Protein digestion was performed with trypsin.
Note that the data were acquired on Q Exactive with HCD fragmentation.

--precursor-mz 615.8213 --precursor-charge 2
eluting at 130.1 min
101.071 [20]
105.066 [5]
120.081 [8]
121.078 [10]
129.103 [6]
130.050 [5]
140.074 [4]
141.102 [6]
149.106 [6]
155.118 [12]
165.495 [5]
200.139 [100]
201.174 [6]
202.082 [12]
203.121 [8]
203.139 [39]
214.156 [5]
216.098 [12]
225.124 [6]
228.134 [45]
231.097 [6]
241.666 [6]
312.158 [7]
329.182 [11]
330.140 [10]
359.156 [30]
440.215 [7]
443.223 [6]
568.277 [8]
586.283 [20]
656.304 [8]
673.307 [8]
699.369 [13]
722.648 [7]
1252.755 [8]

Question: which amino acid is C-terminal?
Alanine, A.

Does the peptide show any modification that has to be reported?
No, there is none to report.

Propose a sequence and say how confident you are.
#1 NITEQINSQLA 99%

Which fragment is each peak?
y2 at 203.139, b2 at 228.134, b3 at 329.182, b5 at 586.283, b6 at 699.369, b3-NH3 at 312.158, b4-H2O at 440.215, b5-H2O at 568.277, a2 at 200.139, int. NS at 202.082, int. SQ at 216.098, int. TE at 231.097, int. NSQ at 330.140, int. TEQ at 359.156, int. QINS at 443.223, immonium Q at 101.071